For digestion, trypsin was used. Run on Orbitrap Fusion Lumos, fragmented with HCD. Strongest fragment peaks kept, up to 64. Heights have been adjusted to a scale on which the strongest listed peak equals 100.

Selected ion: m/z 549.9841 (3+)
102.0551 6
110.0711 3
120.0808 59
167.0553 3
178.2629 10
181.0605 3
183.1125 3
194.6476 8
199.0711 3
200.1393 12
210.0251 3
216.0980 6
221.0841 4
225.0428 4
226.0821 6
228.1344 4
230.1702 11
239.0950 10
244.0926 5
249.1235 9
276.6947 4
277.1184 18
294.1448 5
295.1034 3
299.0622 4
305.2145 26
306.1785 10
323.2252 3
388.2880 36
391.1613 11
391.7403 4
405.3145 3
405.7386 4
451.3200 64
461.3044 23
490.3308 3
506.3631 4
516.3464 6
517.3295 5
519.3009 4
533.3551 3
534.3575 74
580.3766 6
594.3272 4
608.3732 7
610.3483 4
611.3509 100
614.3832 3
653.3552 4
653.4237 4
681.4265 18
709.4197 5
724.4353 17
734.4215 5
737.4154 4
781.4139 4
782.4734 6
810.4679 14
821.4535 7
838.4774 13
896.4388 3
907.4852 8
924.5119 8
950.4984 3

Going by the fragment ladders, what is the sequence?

Precursor: m/z 549.9841; charge: 3+; neutral mass: 1646.930 Da.

Here is the y series, read from the C-terminus and starting from water plus a proton (19.018):
y1 451.3200: +432.3022 = K(+304.21)
y2 611.3509: +160.0309 = C(+57.02)
y3 724.4353: +113.0844 = L/I
y4 838.4774: +114.0421 = N
From the last y ion to the intact peptide (MH+): 809.46 = a gap of unknown composition

b series from the N-terminal end, starting value H+ (1.007):
b2 534.3575: +533.3502 = a gap that fits K(+304.21) + T (order open)
b3 681.4265: +147.0690 = F
b4 810.4679: +129.0414 = E
b5 924.5119: +114.0440 = N
Subtracting water and the last b ion from MH+: 705.42 = a gap of unknown composition

These singly charged ions give only part of the sequence: (533.3502 Da)FENLC(+57.02)K(+304.21). Each L may be isoleucine.

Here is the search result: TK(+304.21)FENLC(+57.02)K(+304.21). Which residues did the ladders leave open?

TK(+304.21) accounts for the 533.3502 gap (calc. 533.350).
The peptide's calculated mass is 1646.931 Da.

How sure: 99%
Fragment ions:
- 451.3200: y1+
- 611.3509: y2+
- 306.1785: y2++
- 724.4353: y3+
- 838.4774: y4+
- 534.3575: b2+
- 681.4265: b3+
- 810.4679: b4+
- 405.7386: b4++
- 924.5119: b5+
- 519.3009: b6++
- 594.3272: y2-NH3+
- 821.4535: y4-NH3+
- 950.4984: y5-NH3+
- 516.3464: b2-H2O+
- 517.3295: b2-NH3+
- 907.4852: b5-NH3+
- 506.3631: a2+
- 782.4734: a4+
- 200.1393: int NL-CO
- 216.0980: int EN-CO
- 226.0821: int EN-H2O
- 228.1344: int NL
- 244.0926: int EN
- 249.1235: int FE-CO
- 277.1184: int FE
- 391.1613: int FEN
- 580.3766: int K(+304.21)F
- 709.4197: int K(+304.21)FE
- 102.0551: imm(E)
- 120.0808: imm(F)
- 305.2145: cleaved tag